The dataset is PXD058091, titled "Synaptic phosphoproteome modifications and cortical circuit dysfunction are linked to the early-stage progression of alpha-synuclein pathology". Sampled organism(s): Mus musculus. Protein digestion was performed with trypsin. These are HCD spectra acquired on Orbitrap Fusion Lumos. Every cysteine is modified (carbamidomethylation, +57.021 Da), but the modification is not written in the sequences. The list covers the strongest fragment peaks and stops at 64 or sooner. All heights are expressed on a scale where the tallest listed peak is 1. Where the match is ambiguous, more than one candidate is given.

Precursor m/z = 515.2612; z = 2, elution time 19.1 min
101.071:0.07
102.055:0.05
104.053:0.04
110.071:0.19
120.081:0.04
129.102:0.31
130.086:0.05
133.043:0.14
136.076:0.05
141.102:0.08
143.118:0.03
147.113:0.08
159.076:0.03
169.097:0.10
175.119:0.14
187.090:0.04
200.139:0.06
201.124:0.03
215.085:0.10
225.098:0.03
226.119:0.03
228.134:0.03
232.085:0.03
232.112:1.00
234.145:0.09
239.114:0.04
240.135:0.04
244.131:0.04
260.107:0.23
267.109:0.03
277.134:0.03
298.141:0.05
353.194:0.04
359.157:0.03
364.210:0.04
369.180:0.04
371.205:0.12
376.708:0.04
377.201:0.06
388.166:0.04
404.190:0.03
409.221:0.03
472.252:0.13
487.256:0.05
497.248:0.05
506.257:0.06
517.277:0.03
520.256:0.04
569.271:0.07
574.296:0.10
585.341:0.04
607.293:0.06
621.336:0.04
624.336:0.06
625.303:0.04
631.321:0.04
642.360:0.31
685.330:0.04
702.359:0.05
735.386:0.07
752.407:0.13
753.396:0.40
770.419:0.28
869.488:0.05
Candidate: CVQGLTHSK
Estimated confidence: high
Theoretical neutral mass: 1028.5073 Da | Mass error: +0.5 ppm | Matched intensity: 68% | Bond coverage: 8 of 8 | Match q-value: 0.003 | Protein match: Sodium/potassium-transporting ATPase subunit alpha-3 (Atp1a3, Q6PIC6) | Protein positions: 49-57 | Taxon: Mus musculus | Neutral mass: 1028.508 Da | Specificity: one end was not made by the enzyme
Fragment annotation:
101.071: imm. Q
110.071: imm. H
129.102: y1-H2O
130.086: y1-NH3
133.043: a1
147.113: y1
200.139: int. VQ-CO
225.098: int. HS
228.134: int. VQ
232.112: a2
234.145: y2
239.114: int. TH
260.107: b2
353.194: y3-H2O
371.205: y3
376.708: y7-H2O++
377.201: y7-NH3++
388.166: b3
409.221: int. GLTH
472.252: y4
506.257: precursor-H2O++
585.341: y5
642.360: y6
752.407: y7-H2O
753.396: y7-NH3
770.419: y7
869.488: y8